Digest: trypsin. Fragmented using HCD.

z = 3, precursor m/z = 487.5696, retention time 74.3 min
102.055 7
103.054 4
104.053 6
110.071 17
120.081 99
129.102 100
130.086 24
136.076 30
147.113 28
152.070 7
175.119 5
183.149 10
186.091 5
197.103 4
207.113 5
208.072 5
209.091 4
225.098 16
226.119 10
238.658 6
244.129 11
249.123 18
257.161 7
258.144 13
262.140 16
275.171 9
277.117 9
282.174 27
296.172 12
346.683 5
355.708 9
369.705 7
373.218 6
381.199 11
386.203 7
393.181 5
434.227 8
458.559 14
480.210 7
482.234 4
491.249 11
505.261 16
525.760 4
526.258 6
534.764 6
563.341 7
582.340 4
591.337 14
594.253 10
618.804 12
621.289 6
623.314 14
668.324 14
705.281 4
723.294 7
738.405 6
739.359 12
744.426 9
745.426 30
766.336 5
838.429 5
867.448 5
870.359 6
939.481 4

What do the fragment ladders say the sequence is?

The 3+ precursor ion, m/z 487.5696, has neutral mass 1459.687 Da.

y ions in order from the C-terminus, measured from water plus a proton (19.018):
y1 147.113: +128.095 = K
y2 262.140: +115.027 = D
y3 393.181: +131.041 = M
y4 480.210: +87.029 = S
y5 594.253: +114.043 = N
y6 723.294: +129.041 = E
y7 870.359: +147.065 = F
MH+ exceeds the last y ion by 590.34, corresponding to an open gap

b ions in order from the N-terminus, measured from a proton (1.007):
b2 225.098: +224.091 = a gap that fits H + S (order open)
b3 381.199: +156.101 = R
b5 591.337: +210.138 = a gap that fits L/I + P (order open)
b6 738.405: +147.068 = F
b7 867.448: +129.043 = E

Combined: <224.091>R<210.138>FENSMDK. These steps give only the mass of each gap.

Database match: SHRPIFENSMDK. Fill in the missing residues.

SH accounts for the 224.091 gap (calc. 224.091).
PI accounts for the 210.138 gap (calc. 210.137).
Total: 1459.688 Da calculated, 1459.687 Da from the precursor.

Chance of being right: 0.99
Explained peaks: 102.055 -> imm(E); 104.053 -> imm(M); 110.071 -> imm(H); 120.081 -> imm(F); 129.102 -> y1-H2O+; 130.086 -> y1-NH3+; 147.113 -> y1+; 197.103 -> a2+; 225.098 -> b2+; 244.129 -> y2-H2O+; 249.123 -> int. FE-CO; 262.140 -> y2+; 277.117 -> int. FE; 296.172 -> b5++; 369.705 -> b6++; 381.199 -> b3+; 393.181 -> y3+; 434.227 -> b7++; 458.559 -> y11+++; 480.210 -> y4+; 491.249 -> b8++; 525.760 -> b9-H2O++; 526.258 -> b9-NH3++; 534.764 -> b9++; 563.341 -> a5+; 591.337 -> b5+; 594.253 -> y5+; 618.804 -> y10++; 705.281 -> y6-H2O+; 723.294 -> y6+; 738.405 -> b6+; 867.448 -> b7+; 870.359 -> y7+